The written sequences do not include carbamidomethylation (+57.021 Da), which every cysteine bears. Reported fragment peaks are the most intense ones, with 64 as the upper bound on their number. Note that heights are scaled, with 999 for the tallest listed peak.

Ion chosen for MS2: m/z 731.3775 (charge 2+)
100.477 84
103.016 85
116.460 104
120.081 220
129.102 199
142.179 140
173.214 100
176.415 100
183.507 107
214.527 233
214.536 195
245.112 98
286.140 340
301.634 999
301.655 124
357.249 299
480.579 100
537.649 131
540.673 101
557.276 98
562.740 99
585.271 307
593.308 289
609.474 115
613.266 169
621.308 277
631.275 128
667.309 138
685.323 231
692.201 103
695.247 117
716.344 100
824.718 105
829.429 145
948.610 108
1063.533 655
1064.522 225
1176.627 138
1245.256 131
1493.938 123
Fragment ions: y3 +PLK at 357.249, y6 +EN[Deamidated]D at 716.344, y7 +L at 829.429, y9 +SF at 1063.533, y10 +I at 1176.627, b3 +GDI at 286.140, y1-H2O at 129.102, Imm-F at 120.081
Possible identities: {"GDIISFLEN[Deamidated]DPLK": 0.85}
PTMs: deamidation on N9; Chemical formula: C66H104N14O23; Error: +0.4 ppm; Bond coverage: 5 of 12; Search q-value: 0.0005; Protein match: Uncharacterized protein (XELAEV_18034501mg, A0A974HBA5); Position in protein: 104-116; Order not fixed by the main ion series: G1-I3, S5-F6, E8-D10, P11-K13

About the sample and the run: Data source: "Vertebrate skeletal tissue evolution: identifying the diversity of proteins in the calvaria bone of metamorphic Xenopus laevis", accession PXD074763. The sample derives from Xenopus laevis. The study characterises the protein composition of calvaria (frontoparietal) bone from metamorphic Xenopus laevis tadpoles, to compare variation between sister proteins produced by gene duplication. Bone matrix proteins were extracted sequentially with guanidine (E1) and then EDTA (E2) and analysed by shotgun proteomics. Stage NF60 calvaria cleaned with collagenase/trypsin and dried, chondroitinase-treated, then extracted sequentially with 4 M guanidine (E1) and 0.5 M EDTA (E2). SP3 cleanup and trypsin digestion, reversed-phase nanoLC on UltiMate 3000 with Q Exactive HF-X, HCD. Experimental condition: material: calvaria bone (frontoparietal); time: stage NF60 (metamorphic tadpole). The sample was digested using trypsin. Tandem mass spectra were obtained on Q Exactive HF-X. These are deconvoluted peaks, so an ion of higher charge, the precursor included, can appear at its 1+ m/z.